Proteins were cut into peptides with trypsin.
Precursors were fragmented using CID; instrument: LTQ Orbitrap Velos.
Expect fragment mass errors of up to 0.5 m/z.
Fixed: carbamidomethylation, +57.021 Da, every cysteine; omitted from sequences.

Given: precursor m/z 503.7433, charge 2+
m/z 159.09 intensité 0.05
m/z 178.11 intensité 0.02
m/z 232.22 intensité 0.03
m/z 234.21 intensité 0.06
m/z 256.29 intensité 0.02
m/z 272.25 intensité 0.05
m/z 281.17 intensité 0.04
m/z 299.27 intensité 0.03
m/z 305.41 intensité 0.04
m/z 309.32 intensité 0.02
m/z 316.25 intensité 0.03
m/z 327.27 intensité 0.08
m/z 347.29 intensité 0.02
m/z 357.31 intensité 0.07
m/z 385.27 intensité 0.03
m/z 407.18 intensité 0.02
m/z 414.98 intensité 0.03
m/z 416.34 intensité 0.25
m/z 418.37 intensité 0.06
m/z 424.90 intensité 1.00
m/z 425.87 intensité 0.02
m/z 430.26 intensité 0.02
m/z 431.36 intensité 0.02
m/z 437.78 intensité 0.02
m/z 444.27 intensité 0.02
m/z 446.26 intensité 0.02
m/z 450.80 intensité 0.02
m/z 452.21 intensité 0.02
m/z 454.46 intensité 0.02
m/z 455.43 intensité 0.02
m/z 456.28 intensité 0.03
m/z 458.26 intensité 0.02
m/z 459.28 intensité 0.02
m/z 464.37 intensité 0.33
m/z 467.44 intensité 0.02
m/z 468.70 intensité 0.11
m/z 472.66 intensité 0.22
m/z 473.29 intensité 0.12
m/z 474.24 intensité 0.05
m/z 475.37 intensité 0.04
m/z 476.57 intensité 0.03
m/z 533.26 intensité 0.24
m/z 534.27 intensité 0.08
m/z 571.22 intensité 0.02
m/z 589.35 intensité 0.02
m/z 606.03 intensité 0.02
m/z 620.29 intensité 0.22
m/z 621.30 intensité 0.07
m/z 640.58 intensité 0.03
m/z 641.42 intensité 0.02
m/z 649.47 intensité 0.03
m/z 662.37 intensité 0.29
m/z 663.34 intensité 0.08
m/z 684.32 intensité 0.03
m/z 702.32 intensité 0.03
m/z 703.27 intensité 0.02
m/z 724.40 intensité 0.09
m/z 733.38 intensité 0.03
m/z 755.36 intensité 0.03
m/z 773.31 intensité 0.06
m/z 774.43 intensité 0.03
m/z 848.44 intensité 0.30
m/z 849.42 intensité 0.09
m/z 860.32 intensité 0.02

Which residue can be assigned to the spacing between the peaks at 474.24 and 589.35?
It works out to 115.11, which fits aspartate (D) (residue mass 115.03).

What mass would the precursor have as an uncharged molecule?
(m/z − 1.00728) × 2 = 1005.472 Da.

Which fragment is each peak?
234.21 y2 +SK | 418.37 y4 +LA | 533.26 y5 +D | 662.37 y6 +E | 848.44 y7 +W | 424.90 y7²⁺ | 474.24 b4 | 589.35 b5 +D | 702.32 b6 +L | 773.31 b7 +A | 860.32 b8 +S | 327.27 b3-H2O | 456.28 b4-H2O | 571.22 b5-H2O | 684.32 b6-H2O | 755.36 b7-H2O | 534.27 y5 M+1 | 663.34 y6 M+1 | 703.27 b6 M+1 | 774.43 b7 M+1 | 849.42 y7 M+1

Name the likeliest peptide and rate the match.
GTWEDLASK
ID confidence: 99%

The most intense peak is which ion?
The signal at m/z 424.90 is annotated y7²⁺: the last 7 residues (WEDLASK), charge 2+.

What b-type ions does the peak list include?
b4, b5, b6, b7 and b8.

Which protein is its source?
ABC transporter, periplasmic binding protein (PP_1726, Q88M48), residues 54 to 62.

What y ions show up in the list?
y2, y4, y5, y6 and y7.